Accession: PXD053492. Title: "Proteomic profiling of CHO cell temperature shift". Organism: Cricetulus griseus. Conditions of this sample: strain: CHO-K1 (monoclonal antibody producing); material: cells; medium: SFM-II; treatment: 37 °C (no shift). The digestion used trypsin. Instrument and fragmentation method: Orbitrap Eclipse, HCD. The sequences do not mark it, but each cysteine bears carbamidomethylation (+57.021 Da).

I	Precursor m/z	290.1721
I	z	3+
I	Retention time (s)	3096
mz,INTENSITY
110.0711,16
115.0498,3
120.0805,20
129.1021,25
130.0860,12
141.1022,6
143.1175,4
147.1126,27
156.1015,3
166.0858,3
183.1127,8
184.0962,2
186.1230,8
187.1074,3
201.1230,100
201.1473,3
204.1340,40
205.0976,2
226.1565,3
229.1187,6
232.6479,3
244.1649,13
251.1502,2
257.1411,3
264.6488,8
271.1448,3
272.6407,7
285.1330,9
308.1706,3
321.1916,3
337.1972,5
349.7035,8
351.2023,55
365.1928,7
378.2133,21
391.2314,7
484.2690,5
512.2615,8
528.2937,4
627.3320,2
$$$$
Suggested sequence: LGGLHFPK
P(correct): 0.99
PTMs: none; Molecular formula: C42H65N11O9; Share of listed intensity explained: 39%; Backbone bonds with an ion: 7 of 7
Identified fragments:
110.07,imm(H)
120.08,imm(F)
129.10,y1-H2O
130.09,y1-NH3
143.12,a2
147.11,y1
226.16,y2-H2O
244.16,y2
264.65,y4²⁺
308.17,int(GLH)
321.19,y5²⁺
349.70,y6²⁺
365.19,int(GGLH)
378.21,y7²⁺
391.23,y3
528.29,y4